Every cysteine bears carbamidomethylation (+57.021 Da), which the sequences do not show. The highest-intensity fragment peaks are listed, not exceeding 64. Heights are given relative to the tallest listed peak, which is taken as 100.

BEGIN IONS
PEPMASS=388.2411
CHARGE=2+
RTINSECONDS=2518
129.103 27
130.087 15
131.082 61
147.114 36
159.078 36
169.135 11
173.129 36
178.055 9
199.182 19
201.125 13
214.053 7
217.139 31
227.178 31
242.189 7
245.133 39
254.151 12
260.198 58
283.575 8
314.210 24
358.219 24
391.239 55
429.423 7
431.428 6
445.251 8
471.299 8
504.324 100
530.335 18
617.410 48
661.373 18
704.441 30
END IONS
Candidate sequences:
1) ASILMLK [weak]
2) ASLIMIK [weak]
The sequence fits with Ile and with Leu.
Precursor neutral mass: 774.468 Da
Identified fragments, taking the likeliest candidate: 129.10 (y1-H2O) | 130.09 (y1-NH3) | 131.08 (a2) | 147.11 (y1) | 159.08 (b2) | 173.13 (int. SI-CO) | 199.18 (int. IL-CO) | 201.13 (int. SI) | 217.14 (int. LM-CO) | 227.18 (int. IL) | 242.19 (y2-H2O) | 245.13 (int. LM) | 254.15 (b3-H2O) | 260.20 (y2) | 314.21 (int. SIL) | 358.22 (int. ILM) | 391.24 (y3) | 445.25 (int. SILM) | 504.32 (y4) | 617.41 (y5) | 704.44 (y6)

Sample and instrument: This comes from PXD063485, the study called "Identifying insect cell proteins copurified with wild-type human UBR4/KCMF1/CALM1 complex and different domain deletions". Sampled organism(s): Trichoplusia ni. Sample details: strain: High Five cells; material: purified recombinant human UBR4/KCMF1/CALM1 complex with copurified insect proteins; extract: HisTrap affinity and size-exclusion purification. Digestion: trypsin. MS/MS on Orbitrap Exploris 480, fragmentation by HCD.